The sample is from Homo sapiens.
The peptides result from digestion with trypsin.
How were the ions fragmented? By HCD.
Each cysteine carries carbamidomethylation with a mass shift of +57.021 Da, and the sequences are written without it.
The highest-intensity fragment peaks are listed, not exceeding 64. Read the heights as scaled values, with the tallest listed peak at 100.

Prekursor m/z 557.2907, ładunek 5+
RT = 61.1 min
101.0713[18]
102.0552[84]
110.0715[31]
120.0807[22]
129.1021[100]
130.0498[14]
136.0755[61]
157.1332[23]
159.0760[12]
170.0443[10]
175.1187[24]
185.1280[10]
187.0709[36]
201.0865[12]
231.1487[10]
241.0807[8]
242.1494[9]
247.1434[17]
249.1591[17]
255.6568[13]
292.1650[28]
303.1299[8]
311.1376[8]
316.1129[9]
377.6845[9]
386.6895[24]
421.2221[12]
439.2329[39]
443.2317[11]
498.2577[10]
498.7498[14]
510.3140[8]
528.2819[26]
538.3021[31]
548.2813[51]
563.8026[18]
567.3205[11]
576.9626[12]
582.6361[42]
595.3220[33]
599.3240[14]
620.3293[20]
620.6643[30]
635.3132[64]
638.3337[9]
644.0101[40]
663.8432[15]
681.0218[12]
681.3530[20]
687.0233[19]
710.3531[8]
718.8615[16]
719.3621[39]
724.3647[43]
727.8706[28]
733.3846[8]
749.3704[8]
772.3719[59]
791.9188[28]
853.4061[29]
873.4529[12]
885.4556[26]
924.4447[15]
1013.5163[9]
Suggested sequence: KYFVGEEALYKQEALQLHSPFER (0.99)
Modifications: none
Molecular formula: C129H192N32O37
Backbone bonds with an ion: 19 of 22
From protein: Actin-related protein T2 (ACTRT2, Q8TDY3)
Organism: Homo sapiens
Precursor neutral mass: 2781.417 Da
Order taken from the database: K1-Y2, P20-E22
Annotation:
m/z 175.1187: y1 +R
m/z 548.2813: y4 +PFE
m/z 635.3132: y5 +S
m/z 772.3719: y6 +H
m/z 386.6895: y6²⁺
m/z 885.4556: y7 +L
m/z 443.2317: y7²⁺
m/z 1013.5163: y8 +Q
m/z 563.8026: y9²⁺ +L
m/z 599.3240: y10²⁺ +A
m/z 663.8432: y11²⁺ +E
m/z 727.8706: y12²⁺ +Q
m/z 791.9188: y13²⁺ +K
m/z 528.2819: y13³⁺
m/z 873.4529: y14²⁺ +Y
m/z 582.6361: y14³⁺
m/z 620.3293: y15³⁺ +L
m/z 644.0101: y16³⁺ +A
m/z 687.0233: y17³⁺ +E
m/z 292.1650: b2 +KY
m/z 439.2329: b3 +F
m/z 538.3021: b4 +V
m/z 595.3220: b5 +G
m/z 724.3647: b6 +E
m/z 853.4061: b7 +E
m/z 924.4447: b8 +A
m/z 377.6845: y6-H2O²⁺
m/z 498.2577: y8-H2O²⁺
m/z 498.7498: y8-NH3²⁺
m/z 718.8615: y12-H2O²⁺
m/z 719.3621: y12-NH3²⁺
m/z 421.2221: b3-H2O
m/z 157.1332: AL-CO internal
m/z 159.0760: GE-CO internal
m/z 185.1280: AL internal
m/z 187.0709: GE internal
m/z 201.0865: EA internal
m/z 242.1494: LQ internal
m/z 247.1434: FV internal
m/z 311.1376: YF internal
m/z 316.1129: GEE internal
m/z 101.0713: imm(Q)
m/z 102.0552: imm(E)
m/z 110.0715: imm(H)
m/z 120.0807: imm(F)
m/z 136.0755: imm(Y)
m/z 620.6643: y15³⁺ isotope